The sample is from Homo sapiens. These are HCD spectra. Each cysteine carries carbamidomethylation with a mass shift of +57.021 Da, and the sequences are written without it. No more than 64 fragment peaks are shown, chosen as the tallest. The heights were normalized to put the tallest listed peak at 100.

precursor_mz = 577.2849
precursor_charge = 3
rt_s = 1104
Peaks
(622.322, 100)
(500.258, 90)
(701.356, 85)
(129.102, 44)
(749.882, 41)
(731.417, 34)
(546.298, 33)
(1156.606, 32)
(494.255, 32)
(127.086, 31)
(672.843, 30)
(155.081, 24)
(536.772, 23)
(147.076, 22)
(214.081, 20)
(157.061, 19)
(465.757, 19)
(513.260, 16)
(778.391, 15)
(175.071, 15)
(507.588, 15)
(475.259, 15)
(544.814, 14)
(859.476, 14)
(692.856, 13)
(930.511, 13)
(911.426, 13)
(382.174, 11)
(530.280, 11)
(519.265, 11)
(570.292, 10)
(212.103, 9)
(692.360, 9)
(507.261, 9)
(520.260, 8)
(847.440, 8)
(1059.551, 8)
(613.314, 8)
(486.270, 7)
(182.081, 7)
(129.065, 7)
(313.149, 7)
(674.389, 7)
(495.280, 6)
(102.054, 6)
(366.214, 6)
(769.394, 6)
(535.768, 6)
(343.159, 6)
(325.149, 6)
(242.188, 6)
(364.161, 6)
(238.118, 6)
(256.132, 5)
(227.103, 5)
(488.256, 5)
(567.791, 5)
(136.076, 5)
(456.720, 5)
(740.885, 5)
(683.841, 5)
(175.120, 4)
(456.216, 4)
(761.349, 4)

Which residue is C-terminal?
Arginine (R).

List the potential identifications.
  SSGPGTSPEAQGKASVNR (confidence 99%)

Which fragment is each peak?
175.120 is y1+, 475.259 is y4+, 546.298 is y5+, 674.389 is y6+, 731.417 is y7+, 366.214 is y7++, 859.476 is y8+, 930.511 is y9+, 465.757 is y9++, 1059.551 is y10+, 530.280 is y10++, 1156.606 is y11+, 622.322 is y12++, 672.843 is y13++, 701.356 is y14++, 749.882 is y15++, 500.258 is y15+++, 778.391 is y16++, 519.265 is y16+++, 175.071 is b2+, 570.292 is y11-NH3++, 613.314 is y12-H2O++, 740.885 is y15-H2O++, 769.394 is y16-H2O++, 157.061 is b2-H2O+, 214.081 is b3-H2O+, 147.076 is a2+, 127.086 is internal GP-CO, 155.081 is internal GP, 212.103 is internal GPG, 227.103 is internal PE, 313.149 is internal GPGT, 343.159 is internal PGTS, 102.054 is imm. E